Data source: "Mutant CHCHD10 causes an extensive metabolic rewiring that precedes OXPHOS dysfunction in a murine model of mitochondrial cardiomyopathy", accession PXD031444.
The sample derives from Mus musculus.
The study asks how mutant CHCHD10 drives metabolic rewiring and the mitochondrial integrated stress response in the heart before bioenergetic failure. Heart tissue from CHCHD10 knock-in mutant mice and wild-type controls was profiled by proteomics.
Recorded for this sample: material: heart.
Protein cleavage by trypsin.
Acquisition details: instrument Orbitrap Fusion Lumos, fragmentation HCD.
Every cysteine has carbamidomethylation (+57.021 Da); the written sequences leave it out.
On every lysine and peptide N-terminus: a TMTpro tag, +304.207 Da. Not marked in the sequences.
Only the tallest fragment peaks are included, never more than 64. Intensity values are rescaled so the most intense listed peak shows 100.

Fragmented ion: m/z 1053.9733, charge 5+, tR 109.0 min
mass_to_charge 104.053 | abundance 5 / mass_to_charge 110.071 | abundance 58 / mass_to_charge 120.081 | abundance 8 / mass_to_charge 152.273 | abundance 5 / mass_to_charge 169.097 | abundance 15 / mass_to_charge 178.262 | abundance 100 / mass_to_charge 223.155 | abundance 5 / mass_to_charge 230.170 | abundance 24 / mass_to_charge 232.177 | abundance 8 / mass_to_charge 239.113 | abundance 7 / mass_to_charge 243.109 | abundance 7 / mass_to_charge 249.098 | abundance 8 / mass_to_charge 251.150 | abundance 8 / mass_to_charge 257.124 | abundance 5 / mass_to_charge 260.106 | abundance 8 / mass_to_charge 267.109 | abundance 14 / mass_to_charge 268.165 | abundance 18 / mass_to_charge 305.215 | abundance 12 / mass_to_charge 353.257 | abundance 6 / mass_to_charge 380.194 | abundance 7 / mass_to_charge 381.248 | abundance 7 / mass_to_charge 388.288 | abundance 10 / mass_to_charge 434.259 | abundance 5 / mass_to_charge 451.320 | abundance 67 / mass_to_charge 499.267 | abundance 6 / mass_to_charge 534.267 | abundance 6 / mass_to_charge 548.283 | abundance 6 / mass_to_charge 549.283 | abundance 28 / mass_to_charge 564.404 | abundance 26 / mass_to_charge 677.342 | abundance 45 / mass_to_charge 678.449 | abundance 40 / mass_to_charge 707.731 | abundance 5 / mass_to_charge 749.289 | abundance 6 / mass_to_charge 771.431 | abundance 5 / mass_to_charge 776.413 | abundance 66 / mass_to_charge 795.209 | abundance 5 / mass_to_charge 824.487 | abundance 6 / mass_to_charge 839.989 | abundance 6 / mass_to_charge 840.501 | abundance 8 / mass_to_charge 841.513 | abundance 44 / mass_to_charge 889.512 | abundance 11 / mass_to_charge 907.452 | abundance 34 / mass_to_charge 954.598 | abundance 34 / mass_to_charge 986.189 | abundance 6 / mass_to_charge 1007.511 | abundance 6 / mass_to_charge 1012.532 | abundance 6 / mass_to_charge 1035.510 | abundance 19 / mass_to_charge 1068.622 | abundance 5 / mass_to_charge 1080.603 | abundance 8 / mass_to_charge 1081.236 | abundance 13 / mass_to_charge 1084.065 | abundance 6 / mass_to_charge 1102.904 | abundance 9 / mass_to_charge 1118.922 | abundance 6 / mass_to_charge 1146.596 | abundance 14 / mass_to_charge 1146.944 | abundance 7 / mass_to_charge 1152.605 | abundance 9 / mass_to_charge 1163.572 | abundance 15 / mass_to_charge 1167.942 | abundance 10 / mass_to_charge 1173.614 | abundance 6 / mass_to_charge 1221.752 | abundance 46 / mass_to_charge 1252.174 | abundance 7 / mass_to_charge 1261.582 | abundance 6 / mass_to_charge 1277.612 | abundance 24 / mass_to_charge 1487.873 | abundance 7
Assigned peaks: M immonium at 104.053, H immonium at 110.071, F immonium at 120.081, int PA at 169.097, int LH-CO at 223.155, int HE-CO at 239.113, int QN at 243.109, int HE-H2O at 249.098, int LH at 251.150, int QQ at 257.124, int MQ at 260.106, int HE at 267.109, int PAV at 268.165, cleaved tag at 305.215, int LHE at 380.194, int PAVL at 381.248, b1 at 434.259, y1 at 451.320, int TFLH at 499.267, b2 at 549.283, y2 at 564.404, b3 at 677.342, y3 at 678.449, b4 at 776.413, y4-NH3 at 824.487, y4 at 841.513, int PPKFD at 889.512, b5 at 907.452, y5 at 954.598, a6 at 1007.511, b6 at 1035.510, b7 at 1163.572, b22+++ at 1173.614, y8 at 1221.752, b8 at 1277.612, y10 at 1487.873
Call: EDQVMQQNPPKFDKIEDM(ox)AMLTFLHEPAVLYNLK
P(correct): 45%
Runners-up: EDQVMQQNPPKFDKIEDMAM(ox)LTFLHEPAVLYNLK - 45%
Neutral mass: 5264.830 Da